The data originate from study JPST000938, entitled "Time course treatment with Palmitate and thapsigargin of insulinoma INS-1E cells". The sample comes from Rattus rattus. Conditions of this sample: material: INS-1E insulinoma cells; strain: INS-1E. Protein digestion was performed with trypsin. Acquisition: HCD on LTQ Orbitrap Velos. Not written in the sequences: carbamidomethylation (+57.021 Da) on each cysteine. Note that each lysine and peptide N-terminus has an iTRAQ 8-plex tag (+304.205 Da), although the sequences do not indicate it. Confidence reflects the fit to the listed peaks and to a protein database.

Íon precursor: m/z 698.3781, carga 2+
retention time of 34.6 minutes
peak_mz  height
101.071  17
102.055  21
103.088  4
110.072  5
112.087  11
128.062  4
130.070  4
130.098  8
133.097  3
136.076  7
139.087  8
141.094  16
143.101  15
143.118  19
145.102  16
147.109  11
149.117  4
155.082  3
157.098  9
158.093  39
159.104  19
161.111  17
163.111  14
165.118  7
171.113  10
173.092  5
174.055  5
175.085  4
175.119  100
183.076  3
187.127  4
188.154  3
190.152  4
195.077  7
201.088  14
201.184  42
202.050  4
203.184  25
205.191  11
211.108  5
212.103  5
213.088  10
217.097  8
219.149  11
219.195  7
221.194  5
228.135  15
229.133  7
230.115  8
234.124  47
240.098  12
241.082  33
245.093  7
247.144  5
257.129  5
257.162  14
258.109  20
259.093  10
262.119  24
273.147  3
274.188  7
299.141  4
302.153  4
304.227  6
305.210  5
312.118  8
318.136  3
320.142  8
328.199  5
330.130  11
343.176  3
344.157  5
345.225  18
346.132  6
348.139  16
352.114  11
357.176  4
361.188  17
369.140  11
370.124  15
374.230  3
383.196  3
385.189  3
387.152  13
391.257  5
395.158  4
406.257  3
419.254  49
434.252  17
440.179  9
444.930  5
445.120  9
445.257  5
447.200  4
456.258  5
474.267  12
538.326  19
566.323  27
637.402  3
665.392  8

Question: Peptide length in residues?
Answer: The peptide has 9 residues.

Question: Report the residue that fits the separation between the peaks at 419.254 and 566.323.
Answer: The peaks are 147.069 apart, matching phenylalanine (F) with residue mass 147.068.

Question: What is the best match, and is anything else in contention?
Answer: NFVQEEAVR
ID confidence: firm, 99%
Alternatives: none found

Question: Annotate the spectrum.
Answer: imm(Q) 101.071, imm(E) 102.055, imm(R-17) 112.087, y1-17 158.093, y1 175.119, y2-17 257.162, y2 274.188, whole tag 305.210, internal-EEA-18 312.118, y3-17 328.199, internal-EEA 330.130, y3 345.225, internal-VQE 357.176, internal-QEE-18 369.140, internal-QEE 387.152, a1 391.257, b1 419.254, y4-18 456.258, y4 474.267, a2 538.326, b2 566.323, a3 637.402, b3 665.392

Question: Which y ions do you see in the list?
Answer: y1, y2, y3 and y4.